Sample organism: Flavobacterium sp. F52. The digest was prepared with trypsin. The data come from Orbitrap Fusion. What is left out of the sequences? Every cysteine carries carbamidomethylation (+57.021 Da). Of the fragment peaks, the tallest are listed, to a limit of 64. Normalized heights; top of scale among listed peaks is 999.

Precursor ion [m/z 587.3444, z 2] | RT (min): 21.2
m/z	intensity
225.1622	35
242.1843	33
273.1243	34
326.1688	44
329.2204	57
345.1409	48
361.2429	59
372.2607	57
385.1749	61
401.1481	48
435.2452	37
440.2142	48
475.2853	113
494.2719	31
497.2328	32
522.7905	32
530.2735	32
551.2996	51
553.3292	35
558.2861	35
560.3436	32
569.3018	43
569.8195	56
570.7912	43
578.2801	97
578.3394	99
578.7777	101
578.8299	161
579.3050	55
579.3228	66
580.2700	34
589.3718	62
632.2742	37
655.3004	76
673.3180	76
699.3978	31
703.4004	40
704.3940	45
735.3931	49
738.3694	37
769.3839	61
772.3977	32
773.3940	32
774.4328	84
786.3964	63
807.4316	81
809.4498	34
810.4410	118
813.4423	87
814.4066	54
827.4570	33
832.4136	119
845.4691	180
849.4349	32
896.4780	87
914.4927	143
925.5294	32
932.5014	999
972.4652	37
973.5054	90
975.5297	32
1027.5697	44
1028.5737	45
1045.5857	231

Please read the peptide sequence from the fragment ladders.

Charge 2+ and m/z 587.3444 put the neutral mass of the precursor at 1172.674 Da.

y series (read from the C-terminus; start 19.018, water plus a proton):
y? 361.2429: +342.2251 = an unread stretch
y? 475.2853: +114.0424 = N
y? 703.4004: +228.1151 = possibly D + L/I, or E + V (order not shown)
y? 774.4328: +71.0324 = A
y? 845.4691: +71.0363 = A
y? 932.5014: +87.0323 = S
y? 1045.5857: +113.0843 = L/I
Gap between the last y ion and the whole peptide (MH+): 128.10 = K

b series, read from the N-terminus, starting from a proton (1.007):
b2 242.1843: +241.1770 = possibly K + L/I (order not shown)
b3 329.2204: +87.0361 = S
b? 699.3978: +370.1774 = an unread stretch
b? 813.4423: +114.0445 = N
b? 914.4927: +101.0504 = T
b? 1027.5697: +113.0770 = L/I
Remaining mass between the last b ion and MH+ - H2O: 128.10 = K

Combined: KLSAA[228.1151 Da]NTLK. These steps give only the mass of each gap. L is written for L/I.

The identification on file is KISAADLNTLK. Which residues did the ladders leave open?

The gap of 228.1151 is DL, calculated 228.111.
Whole peptide: calculated 1172.676 Da, measured 1172.674.

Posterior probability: 0.99
Peak annotations: 932.50 (y9), 1045.59 (y10), 845.47 (y8), 578.83 (p-NH3(2+)), 914.49 (b9), 475.29 (y4), 578.34 (p-H2O(2+)), 813.44 (b8), 896.48 (b9-H2O), 774.43 (y7), 361.24 (y3), 329.22 (b3), 345.14 (int(SAAD)), 1028.57 (b10+i), 1027.57 (b10), 703.40 (y6), 242.18 (b2), 827.46 (y8-H2O), 699.40 (b7)